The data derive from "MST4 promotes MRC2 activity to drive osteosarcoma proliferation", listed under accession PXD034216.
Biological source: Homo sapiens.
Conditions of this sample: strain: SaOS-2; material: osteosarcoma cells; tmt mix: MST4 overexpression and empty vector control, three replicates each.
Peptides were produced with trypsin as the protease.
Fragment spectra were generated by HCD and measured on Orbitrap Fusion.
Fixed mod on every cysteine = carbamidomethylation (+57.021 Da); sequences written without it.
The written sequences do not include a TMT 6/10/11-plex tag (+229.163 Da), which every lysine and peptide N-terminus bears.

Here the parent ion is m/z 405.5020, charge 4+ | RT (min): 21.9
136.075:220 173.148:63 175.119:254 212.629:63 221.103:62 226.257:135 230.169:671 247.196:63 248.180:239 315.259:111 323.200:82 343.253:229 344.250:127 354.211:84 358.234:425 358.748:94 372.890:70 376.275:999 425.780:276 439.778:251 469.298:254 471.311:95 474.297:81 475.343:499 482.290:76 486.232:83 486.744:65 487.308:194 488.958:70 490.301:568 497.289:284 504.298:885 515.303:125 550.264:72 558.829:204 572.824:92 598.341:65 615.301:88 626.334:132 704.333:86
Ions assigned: y1 376.275, y2 475.343, b3 2+ 439.778, b4 2+ 504.298, b5 2+ 572.824, imm. Y 136.075, intact tag 230.169
What it could be:
1) KQYEHVK (95%)
Formula: C66[13C]12H126N15[15N]3O18; Monoisotopic mass: 1617.9811 Da; Error: -1.4 ppm; Source protein: STE20-like serine/threonine-protein kinase (SLK, Q9H2G2); Position in protein: 19-25